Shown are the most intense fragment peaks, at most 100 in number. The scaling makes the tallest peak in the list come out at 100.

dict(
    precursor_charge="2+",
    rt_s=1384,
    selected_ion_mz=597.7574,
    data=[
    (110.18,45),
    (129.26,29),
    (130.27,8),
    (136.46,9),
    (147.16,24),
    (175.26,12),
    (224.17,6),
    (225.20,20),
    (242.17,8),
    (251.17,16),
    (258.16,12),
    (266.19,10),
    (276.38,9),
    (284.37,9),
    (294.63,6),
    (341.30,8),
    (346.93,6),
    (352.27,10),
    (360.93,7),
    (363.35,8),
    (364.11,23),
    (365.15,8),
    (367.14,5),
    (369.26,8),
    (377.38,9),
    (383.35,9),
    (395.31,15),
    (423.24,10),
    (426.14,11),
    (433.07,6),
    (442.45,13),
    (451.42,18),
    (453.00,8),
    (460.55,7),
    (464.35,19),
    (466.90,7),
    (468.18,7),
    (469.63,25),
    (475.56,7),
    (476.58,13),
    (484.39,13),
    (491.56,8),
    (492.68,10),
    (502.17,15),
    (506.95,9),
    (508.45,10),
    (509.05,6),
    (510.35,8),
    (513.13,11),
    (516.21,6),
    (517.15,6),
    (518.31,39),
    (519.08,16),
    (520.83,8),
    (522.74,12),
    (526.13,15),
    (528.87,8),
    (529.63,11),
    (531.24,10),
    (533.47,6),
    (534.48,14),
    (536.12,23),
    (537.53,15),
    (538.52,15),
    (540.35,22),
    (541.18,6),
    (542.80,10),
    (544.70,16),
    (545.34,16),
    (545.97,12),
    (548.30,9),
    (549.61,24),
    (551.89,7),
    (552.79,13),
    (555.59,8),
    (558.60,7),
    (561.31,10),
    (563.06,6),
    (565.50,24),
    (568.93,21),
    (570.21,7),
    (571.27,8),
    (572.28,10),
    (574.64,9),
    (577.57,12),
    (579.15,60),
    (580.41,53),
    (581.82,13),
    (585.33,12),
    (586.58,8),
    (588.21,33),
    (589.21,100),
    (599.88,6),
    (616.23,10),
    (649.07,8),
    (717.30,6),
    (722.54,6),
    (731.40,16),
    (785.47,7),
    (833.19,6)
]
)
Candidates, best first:
1. HSNNYDTSEK (confidence 99%)
Mods: none
Theoretical neutral mass: 1193.4949 Da
Source protein: Inositol polyphosphate 5-phosphatase K (Inpp5k, Q8C5L6)
Protein positions: 270-279
Precursor neutral mass: 1193.500 Da
Stretches of unproven order: H1-S2, N3-Y5
Peaks accounted for:
mz,ion
147.16,y1
276.38,y2
363.35,y3
464.35,y4
579.15,y5
225.20,b2
616.23,b5
731.40,b6
561.31,y5-H2O
589.21,parent-H2O++

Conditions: The study's record names Homo sapiens and Mus musculus. Sample details: genotype: Abca4-/-Rdh8-/- double knockout; material: retina. The enzyme used for digestion was trypsin. Data were collected with HCD fragmentation on Orbitrap Fusion Lumos. Expect fragment mass errors of up to 0.5 m/z.